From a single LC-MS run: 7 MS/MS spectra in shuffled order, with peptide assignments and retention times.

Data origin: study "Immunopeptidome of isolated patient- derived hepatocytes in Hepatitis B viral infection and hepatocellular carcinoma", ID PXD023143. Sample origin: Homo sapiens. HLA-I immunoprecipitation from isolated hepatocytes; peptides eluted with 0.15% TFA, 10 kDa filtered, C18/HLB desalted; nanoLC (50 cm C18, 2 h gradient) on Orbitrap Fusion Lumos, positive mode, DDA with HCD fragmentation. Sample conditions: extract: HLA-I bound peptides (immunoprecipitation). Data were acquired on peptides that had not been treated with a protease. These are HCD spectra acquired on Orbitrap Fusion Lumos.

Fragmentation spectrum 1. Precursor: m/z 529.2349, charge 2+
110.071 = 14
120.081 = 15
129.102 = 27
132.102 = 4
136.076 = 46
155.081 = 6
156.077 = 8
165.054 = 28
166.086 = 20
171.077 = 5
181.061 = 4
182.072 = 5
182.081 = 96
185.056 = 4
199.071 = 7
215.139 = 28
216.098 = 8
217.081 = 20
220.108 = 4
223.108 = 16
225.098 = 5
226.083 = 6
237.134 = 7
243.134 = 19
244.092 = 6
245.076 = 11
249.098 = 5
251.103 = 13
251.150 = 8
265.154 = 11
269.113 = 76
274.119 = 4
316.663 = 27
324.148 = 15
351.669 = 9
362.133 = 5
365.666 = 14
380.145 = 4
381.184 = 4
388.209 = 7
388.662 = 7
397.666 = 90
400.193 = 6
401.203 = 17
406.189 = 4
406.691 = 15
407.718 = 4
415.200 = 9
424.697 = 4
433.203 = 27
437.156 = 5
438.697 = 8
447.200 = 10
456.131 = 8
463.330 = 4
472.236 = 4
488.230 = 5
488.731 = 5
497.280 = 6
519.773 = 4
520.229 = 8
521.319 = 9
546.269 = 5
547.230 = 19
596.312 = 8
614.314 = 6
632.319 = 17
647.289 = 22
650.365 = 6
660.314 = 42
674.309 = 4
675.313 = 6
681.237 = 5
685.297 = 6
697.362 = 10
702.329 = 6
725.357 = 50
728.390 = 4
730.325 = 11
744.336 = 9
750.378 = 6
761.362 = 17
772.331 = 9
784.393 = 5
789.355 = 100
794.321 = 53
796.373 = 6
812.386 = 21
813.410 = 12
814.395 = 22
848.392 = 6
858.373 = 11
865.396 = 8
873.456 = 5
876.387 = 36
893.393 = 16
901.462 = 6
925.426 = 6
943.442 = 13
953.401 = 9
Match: NERM(ox)LESY
Assignment confidence: 0.99
Peak labels:
136.076,immonium Y
182.081,y1
216.098,a2
226.083,b2-H2O
244.092,b2
251.103,y2-H2O
269.113,y2
274.119,b4^2
380.145,y3-H2O
400.193,b3
438.697,b7^2
520.229,parent-H2O^2
546.269,int. ERM(ox)L
547.230,b4
596.312,b5-CH4SO
632.319,a5
660.314,b5
725.357,b6-CH4SO
750.378,y6-CH4SO
761.362,a6
772.331,b6-NH3
789.355,b6
796.373,y6-H2O
812.386,b7-CH4SO
848.392,a7
858.373,b7-H2O
876.387,b7
Likely also present: LHHSGDM(ox)VF, 2+, precursor 529.74. Ions: y1 166.086, b2 251.150, y2 265.154, b3 388.209, b6 647.289, b7 794.321, b8 893.393
Elution time: 36.0 minutes

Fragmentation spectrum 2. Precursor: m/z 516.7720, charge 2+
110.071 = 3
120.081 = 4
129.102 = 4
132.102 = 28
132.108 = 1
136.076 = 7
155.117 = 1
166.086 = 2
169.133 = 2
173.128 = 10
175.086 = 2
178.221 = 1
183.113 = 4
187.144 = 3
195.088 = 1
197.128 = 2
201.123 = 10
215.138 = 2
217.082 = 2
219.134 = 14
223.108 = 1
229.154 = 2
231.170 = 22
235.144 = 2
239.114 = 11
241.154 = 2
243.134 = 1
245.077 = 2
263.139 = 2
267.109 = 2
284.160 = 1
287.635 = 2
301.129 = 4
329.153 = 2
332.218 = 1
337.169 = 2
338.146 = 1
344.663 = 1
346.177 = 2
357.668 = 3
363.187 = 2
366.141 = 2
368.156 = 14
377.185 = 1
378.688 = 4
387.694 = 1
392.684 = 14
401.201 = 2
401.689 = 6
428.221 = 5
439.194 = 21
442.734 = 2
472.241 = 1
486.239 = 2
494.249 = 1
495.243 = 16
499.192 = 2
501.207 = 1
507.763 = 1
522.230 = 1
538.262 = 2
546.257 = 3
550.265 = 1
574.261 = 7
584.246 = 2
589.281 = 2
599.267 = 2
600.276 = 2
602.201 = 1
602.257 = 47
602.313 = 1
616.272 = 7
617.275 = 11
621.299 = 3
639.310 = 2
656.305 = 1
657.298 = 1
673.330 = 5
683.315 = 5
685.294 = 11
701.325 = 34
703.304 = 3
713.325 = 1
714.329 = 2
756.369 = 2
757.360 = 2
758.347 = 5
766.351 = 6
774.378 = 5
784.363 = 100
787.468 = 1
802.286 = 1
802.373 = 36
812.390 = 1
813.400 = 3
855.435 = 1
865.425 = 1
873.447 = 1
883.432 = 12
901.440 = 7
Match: THEAYVTVL
Assignment confidence: 0.99
Peak labels:
110.071,immonium H
132.102,y1
136.076,immonium Y
173.128,int. VT-CO
183.113,int. VT-H2O
201.123,int. VT
231.170,y2
235.144,int. YV-CO
239.114,b2
263.139,int. YV
267.109,int. HE
332.218,y3
338.146,int. HEA
368.156,b3
392.684,b7-H2O^2
401.689,b7^2
439.194,b4
501.207,int. HEAY
507.763,parent-H2O^2
574.261,a5
584.246,b5-H2O
602.257,b5
673.330,a6
683.315,b6-H2O
701.325,b6
774.378,a7
784.363,b7-H2O
802.373,b7
873.447,a8
883.432,b8-H2O
901.440,b8
Elution time: 58.5 minutes

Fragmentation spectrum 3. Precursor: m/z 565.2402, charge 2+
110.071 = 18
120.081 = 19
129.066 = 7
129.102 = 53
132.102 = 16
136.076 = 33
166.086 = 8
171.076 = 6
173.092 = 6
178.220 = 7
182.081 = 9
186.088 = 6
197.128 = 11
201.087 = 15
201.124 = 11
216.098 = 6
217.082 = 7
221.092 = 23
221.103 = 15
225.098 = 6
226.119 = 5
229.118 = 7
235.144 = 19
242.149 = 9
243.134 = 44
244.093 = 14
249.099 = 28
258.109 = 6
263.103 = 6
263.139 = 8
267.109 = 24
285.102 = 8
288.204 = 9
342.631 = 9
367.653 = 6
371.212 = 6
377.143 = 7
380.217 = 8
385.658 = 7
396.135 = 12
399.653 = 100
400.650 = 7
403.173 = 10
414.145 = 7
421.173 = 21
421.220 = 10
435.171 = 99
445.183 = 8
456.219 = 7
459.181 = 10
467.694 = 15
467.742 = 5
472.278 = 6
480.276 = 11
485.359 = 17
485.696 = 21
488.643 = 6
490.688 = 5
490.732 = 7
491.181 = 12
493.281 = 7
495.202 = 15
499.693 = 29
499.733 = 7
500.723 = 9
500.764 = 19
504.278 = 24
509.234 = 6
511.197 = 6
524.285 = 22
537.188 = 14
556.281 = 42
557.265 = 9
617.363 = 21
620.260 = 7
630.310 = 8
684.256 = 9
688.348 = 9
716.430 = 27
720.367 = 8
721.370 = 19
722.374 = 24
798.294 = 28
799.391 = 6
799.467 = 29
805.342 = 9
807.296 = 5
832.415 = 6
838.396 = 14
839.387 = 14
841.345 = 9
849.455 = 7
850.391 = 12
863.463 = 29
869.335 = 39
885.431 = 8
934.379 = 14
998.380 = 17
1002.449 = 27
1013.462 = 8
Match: M(ox)HDHFNAEI
Assignment confidence: 0.99
Peak labels:
110.071,immonium H
120.081,immonium F
132.102,y1
221.103,b2-CH4SO
243.134,y2-H2O
285.102,b2
342.631,b5^2
399.653,b6^2
435.171,b7^2
490.688,b8-H2O^2
491.181,b8-NH3^2
499.693,b8^2
537.188,b4
620.260,b5-CH4SO
684.256,b5
798.294,b6
805.342,b7-CH4SO
841.345,a7
869.335,b7
934.379,b8-CH4SO
998.380,b8
Elution time: 40.8 minutes

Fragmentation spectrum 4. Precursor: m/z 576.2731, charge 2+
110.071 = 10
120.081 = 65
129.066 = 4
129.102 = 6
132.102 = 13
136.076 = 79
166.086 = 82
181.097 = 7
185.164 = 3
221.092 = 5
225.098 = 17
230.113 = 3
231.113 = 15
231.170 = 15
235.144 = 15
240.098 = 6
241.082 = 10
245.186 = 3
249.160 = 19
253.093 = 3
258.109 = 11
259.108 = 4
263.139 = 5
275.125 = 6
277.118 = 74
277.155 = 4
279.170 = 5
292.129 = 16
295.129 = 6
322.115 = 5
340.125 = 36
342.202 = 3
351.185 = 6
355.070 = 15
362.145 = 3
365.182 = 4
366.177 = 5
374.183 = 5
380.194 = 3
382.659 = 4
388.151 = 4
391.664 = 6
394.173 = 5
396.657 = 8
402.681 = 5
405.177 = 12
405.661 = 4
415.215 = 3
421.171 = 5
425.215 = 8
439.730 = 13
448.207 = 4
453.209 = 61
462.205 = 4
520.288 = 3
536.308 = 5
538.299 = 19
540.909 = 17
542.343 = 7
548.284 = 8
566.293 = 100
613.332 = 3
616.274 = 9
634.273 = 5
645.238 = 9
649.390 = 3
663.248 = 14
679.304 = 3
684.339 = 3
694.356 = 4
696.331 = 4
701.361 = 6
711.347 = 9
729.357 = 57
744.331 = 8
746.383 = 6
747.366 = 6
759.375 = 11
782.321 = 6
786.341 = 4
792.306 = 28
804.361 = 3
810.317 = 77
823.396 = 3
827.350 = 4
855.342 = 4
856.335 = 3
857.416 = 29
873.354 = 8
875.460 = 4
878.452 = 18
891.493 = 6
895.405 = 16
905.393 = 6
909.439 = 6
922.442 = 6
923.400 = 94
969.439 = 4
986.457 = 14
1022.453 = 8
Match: SHDLLYQEF
Assignment confidence: 0.99
Peak labels:
110.071,immonium H
120.081,immonium F
136.076,immonium Y
166.086,y1
225.098,b2
230.113,int. QE-CO
240.098,int. QE-H2O
249.160,int. LY-CO
253.093,int. HD
258.109,int. QE
277.118,y2-H2O
277.155,int. LY
292.129,int. YQ
295.129,y2
322.115,b3-H2O
340.125,b3
342.202,int. DLL
365.182,b6^2
366.177,int. HDL
405.177,y3-H2O
421.171,int. YQE
425.215,a4
453.209,b4
538.299,a5
548.284,b5-H2O
566.293,b5
701.361,a6
711.347,b6-H2O
729.357,b6
857.416,b7
909.439,y7-H2O
969.439,b8-NH3
986.457,b8
Elution time: 68.0 minutes

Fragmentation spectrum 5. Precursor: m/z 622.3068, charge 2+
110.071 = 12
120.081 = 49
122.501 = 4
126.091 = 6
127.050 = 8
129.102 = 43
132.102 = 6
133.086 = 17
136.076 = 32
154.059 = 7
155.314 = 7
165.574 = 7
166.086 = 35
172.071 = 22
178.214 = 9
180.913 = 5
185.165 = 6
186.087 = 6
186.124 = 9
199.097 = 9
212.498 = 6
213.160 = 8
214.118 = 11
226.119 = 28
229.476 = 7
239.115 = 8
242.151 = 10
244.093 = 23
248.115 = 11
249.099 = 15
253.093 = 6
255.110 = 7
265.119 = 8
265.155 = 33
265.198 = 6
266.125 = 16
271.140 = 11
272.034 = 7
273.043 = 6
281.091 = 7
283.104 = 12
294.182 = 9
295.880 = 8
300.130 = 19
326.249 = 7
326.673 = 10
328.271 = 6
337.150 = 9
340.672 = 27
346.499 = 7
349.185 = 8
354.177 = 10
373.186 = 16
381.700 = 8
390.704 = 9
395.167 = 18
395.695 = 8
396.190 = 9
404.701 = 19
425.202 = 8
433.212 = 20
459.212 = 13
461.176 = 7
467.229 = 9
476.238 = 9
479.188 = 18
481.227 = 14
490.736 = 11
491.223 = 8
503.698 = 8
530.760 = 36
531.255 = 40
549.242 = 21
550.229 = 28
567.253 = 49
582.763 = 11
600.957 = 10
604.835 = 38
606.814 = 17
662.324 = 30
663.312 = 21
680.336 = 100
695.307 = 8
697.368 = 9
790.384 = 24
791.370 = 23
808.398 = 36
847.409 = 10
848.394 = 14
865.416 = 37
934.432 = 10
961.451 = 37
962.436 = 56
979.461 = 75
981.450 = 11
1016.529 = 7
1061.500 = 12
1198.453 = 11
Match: QHETALQGNVF
Assignment confidence: 0.99
Peak labels:
110.071,immonium H
120.081,immonium F
166.086,y1
172.071,int. GN
186.087,int. QG
186.124,int. NV-CO
214.118,int. NV
242.151,int. LQ
248.115,b2-H2O
249.099,b2-NH3
265.155,y2
266.125,b2
271.140,int. GNV
300.130,int. QGN
340.672,b6^2
395.167,b3
395.695,b7-H2O^2
396.190,b7-NH3^2
404.701,b7^2
433.212,b8^2
479.188,b4-NH3
481.227,b9-H2O^2
530.760,b10-H2O^2
531.255,b10-NH3^2
549.242,b5-H2O
550.229,b5-NH3
567.253,b5
662.324,b6-H2O
663.312,b6-NH3
680.336,b6
790.384,b7-H2O
791.370,b7-NH3
808.398,b7
847.409,b8-H2O
848.394,b8-NH3
865.416,b8
961.451,b9-H2O
962.436,b9-NH3
979.461,b9
1061.500,b10-NH3
Elution time: 54.8 minutes

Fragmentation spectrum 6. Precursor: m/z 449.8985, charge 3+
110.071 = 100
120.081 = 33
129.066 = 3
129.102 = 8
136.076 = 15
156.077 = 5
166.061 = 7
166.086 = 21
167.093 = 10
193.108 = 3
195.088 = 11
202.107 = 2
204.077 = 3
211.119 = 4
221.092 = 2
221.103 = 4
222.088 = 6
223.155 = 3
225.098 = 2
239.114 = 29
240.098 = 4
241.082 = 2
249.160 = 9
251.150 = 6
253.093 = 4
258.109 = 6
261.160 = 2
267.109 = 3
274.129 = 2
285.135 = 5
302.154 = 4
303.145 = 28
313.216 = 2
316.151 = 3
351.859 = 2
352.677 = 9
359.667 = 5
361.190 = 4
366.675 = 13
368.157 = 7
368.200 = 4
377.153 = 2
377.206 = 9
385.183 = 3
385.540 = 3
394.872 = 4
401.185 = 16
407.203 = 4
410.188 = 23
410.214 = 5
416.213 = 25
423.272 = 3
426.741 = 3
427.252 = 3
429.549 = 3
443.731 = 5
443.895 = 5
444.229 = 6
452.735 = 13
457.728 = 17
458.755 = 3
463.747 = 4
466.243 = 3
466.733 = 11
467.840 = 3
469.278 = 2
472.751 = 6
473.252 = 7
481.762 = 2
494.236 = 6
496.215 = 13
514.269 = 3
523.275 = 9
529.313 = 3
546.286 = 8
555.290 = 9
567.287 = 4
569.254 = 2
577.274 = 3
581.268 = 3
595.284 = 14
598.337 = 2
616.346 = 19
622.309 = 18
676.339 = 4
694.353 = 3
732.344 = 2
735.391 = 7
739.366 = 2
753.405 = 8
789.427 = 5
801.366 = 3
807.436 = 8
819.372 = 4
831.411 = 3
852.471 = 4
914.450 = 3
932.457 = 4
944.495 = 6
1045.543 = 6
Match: THEQVHSILHF
Assignment confidence: 0.99
Peak labels:
110.071,immonium H
120.081,immonium F
166.086,y1
211.119,a2
221.103,b2-H2O
223.155,int. LH-CO
225.098,int. HS
239.114,b2
240.098,b4-NH3^2
251.150,int. LH
258.109,int. EQ
267.109,int. HE
285.135,y2-H2O
303.145,y2
366.675,b6^2
368.157,b3
368.200,y6-H2O^2
377.206,y6^2
401.185,b7-H2O^2
410.188,b7^2
416.213,y10^3
426.741,y7^2
443.895,parent-H2O^3
444.229,parent-H2O^3 iso1
457.728,b8-H2O^2
466.733,b8^2
481.762,y8-H2O^2
494.236,int. HEQV
496.215,b4
514.269,b9-H2O^2
523.275,b9^2
529.313,y4
546.286,y9-H2O^2
555.290,y9^2
567.287,a5
577.274,b5-H2O
595.284,b5
598.337,y5-H2O
616.346,y5
732.344,b6
735.391,y6-H2O
753.405,y6
801.366,b7-H2O
819.372,b7
852.471,y7
914.450,b8-H2O
932.457,b8
1045.543,b9
Elution time: 52.0 minutes

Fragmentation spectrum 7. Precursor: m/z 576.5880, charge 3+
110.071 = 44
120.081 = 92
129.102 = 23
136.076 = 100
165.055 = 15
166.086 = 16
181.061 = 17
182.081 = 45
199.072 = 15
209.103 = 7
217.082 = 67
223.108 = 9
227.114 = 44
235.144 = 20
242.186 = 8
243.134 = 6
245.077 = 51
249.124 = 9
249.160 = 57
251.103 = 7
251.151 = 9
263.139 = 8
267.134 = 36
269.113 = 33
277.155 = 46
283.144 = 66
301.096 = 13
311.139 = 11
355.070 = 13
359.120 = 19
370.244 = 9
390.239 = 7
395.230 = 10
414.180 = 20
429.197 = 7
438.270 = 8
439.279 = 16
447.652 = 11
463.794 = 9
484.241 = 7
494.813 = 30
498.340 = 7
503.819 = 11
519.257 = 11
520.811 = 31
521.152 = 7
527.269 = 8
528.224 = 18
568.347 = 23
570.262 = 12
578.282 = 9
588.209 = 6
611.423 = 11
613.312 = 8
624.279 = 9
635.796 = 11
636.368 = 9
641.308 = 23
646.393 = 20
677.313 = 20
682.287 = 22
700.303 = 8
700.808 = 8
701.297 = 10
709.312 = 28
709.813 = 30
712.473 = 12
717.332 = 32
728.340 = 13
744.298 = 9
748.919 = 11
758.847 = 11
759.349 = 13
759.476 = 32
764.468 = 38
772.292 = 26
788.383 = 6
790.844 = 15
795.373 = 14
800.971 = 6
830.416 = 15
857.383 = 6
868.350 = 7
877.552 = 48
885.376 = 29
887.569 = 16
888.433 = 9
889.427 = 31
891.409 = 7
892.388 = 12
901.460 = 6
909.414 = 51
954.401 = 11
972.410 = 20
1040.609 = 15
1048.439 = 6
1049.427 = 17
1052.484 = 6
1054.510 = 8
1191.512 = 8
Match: FYM(ox)DTSHLFNTQHA
Assignment confidence: 0.99
Peak labels:
110.071,immonium H
120.081,immonium F
136.076,immonium Y
209.103,y2-H2O
227.114,y2
283.144,a2
311.139,b2
484.241,y8^2
570.262,y5
578.282,y10^2
635.796,y11^2
677.313,y12-CH4SO^2
700.303,y6-NH3
709.312,y12^2
709.813,y12^2 iso1
717.332,y6
758.847,y13-CH4SO^2
759.349,y13-CH4SO^2 iso1
790.844,y13^2
830.416,y7
1054.510,y9
Elution time: 54.7 minutes